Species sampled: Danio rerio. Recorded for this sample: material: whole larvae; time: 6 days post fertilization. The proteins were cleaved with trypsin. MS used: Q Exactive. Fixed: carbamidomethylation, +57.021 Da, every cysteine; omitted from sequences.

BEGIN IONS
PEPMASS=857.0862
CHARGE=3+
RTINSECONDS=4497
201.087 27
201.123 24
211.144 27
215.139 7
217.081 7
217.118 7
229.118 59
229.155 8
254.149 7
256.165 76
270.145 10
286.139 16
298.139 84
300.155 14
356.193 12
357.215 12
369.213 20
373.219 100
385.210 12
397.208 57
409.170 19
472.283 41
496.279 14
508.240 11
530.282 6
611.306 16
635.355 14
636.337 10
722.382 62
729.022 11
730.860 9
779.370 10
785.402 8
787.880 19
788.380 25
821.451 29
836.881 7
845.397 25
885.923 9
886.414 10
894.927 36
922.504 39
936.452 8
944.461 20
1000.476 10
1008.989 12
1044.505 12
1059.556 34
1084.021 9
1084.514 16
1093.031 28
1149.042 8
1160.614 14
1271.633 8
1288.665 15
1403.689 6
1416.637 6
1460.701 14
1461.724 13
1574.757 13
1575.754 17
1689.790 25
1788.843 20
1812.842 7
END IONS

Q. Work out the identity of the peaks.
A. 373.219 -> y3 +PTR, 472.283 -> y4 +V, 635.355 -> y5 +Y, 722.382 -> y6 +S, 821.451 -> y7 +V, 922.504 -> y8 +T, 1059.556 -> y9 +H, 530.282 -> y9 2+, 1160.614 -> y10 +T, 1288.665 -> y11 +Q, 1403.689 -> y12 +D, 1460.701 -> y13 +G, 730.860 -> y13 2+, 1574.757 -> y14 +N, 787.880 -> y14 2+, 1689.790 -> y15 +D, 845.397 -> y15 2+, 1788.843 -> y16 +V, 894.927 -> y16 2+, 944.461 -> y17 2+ +V, 1008.989 -> y18 2+ +E, 1044.505 -> y19 2+ +A, 1093.031 -> y20 2+ +P, 256.165 -> b3 +GVV, 385.210 -> b4 +E, 356.193 -> y3-NH3, 1271.633 -> y11-NH3, 779.370 -> y14-NH3 2+, 836.881 -> y15-NH3 2+, 885.923 -> y16-H2O 2+, 886.414 -> y16-NH3 2+, 1000.476 -> y18-NH3 2+, 1084.021 -> y20-H2O 2+, 1084.514 -> y20-NH3 2+, 1149.042 -> y21-NH3 2+, 357.215 -> a4, 201.087 -> int(AE), 201.123 -> int(TV), 229.118 -> int(VE), 298.139 -> int(EPA), 300.155 -> int(AEV), 397.208 -> int(VEPA), 496.279 -> int(PAEVV), 611.306 -> int(PAEVVD), 788.380 -> y14 2+ isotope, 1575.754 -> y14 isotope

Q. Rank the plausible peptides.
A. GVVEPAEVVDNGDQTHTVSYVPTR (confidence 99%)

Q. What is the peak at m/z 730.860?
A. m/z 730.860 represents y13 2+, namely the last 13 residues (GDQTHTVSYVPTR), charge 2+.

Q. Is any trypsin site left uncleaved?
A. No, none.

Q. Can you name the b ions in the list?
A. b3 and b4.

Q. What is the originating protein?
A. Filamin-A isoform X1 (flna, A0A8M3AYA1), residues 1402 to 1425.